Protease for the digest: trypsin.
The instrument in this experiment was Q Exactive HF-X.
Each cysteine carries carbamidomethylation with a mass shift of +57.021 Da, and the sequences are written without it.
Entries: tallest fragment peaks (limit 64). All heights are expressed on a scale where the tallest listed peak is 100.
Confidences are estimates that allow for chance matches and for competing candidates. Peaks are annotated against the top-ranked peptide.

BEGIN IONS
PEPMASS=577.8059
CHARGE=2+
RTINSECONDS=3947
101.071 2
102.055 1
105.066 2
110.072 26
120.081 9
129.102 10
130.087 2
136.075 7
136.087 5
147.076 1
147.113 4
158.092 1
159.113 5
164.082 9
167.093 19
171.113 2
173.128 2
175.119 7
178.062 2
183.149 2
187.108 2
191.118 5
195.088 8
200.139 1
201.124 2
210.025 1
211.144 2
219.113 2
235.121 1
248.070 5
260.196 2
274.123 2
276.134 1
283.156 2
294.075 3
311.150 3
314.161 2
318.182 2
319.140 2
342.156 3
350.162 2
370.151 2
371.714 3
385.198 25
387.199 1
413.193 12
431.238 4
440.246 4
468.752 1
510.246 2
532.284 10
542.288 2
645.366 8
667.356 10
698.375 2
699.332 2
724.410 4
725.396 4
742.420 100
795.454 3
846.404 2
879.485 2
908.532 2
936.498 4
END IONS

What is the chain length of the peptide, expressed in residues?
Its length is 12 residues.

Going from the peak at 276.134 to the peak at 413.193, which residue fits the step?
Spacing 137.059 -> histidine (H), residue mass 137.059.

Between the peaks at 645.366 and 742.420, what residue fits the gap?
The difference is 97.054, which corresponds to proline (P), residue mass 97.053.

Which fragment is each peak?
742.420 is y8, 110.072 is immonium H, 385.198 is a4, 167.093 is internal-GH-CO, 413.193 is b4, 532.284 is y6, 120.081 is immonium F, 195.088 is internal-GH, 645.366 is y7, 175.119 is y1, 191.118 is a2, 725.396 is y8-NH3, 936.498 is y10, 431.238 is y9-H2O^2, 440.246 is y9^2, 724.410 is y8-H2O, 371.714 is y8^2, 342.156 is internal-FGH, 171.113 is internal-LG, 183.149 is internal-PL-CO, 542.288 is y11^2, 219.113 is b2, 510.246 is b5, 879.485 is y9, 211.144 is internal-PL, 158.092 is y1-NH3, 387.199 is y4-NH3, 468.752 is y10^2, 235.121 is internal-HP, 276.134 is b3

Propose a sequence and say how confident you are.
AFGHPLGATGAR (confidence 99%)

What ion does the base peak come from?
m/z 742.420 represents y8, namely the last 8 residues (PLGATGAR), charge 1+.